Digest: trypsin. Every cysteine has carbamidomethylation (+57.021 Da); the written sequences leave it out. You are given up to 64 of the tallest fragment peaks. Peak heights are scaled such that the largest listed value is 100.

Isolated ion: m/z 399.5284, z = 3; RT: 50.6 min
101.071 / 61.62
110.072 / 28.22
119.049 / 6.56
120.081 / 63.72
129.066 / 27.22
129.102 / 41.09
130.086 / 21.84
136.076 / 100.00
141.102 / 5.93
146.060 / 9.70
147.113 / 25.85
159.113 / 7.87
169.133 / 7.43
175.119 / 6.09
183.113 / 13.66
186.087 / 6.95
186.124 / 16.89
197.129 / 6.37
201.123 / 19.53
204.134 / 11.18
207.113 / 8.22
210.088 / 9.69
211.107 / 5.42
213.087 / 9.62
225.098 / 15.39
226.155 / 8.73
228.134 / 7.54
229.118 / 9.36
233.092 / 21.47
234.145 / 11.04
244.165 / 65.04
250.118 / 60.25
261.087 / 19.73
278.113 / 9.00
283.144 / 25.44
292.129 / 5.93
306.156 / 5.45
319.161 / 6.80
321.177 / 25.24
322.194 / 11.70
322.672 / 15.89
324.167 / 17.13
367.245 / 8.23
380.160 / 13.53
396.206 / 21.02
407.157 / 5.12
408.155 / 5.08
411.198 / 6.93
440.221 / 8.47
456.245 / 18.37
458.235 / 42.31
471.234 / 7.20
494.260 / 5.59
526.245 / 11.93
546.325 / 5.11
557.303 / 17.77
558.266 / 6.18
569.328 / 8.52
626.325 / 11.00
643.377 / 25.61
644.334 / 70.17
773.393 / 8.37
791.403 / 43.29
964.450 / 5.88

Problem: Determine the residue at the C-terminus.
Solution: Lysine, written K.

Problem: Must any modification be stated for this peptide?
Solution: None to report.

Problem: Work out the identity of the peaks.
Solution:
y1+	147.113
y2+	234.145
y3+	321.177
y4+	458.235
y5+	557.303
y6+	644.334
y6++	322.672
y7+	791.403
y7++	396.206
b2+	129.066
y1-H2O+	129.102
y1-NH3+	130.086
y4-H2O+	440.221
y6-H2O+	626.325
y7-H2O+	773.393
y9-NH3++	526.245
b3-H2O+	225.098
a2+	101.071
int(AN)	186.087
int(NY-CO)	250.118
int(NY)	278.113
int(SVH-H2O)	306.156
int(SVH)	324.167
int(SVHS)	411.198
int(FSVH)	471.234
imm H	110.072
imm F	120.081
imm Y	136.076

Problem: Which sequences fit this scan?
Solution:
  GANYFSVHSSK: 99%

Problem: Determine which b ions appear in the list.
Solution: b2.

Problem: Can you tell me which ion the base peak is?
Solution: For m/z 136.076, the assignment is imm Y: the immonium ion of tyrosine.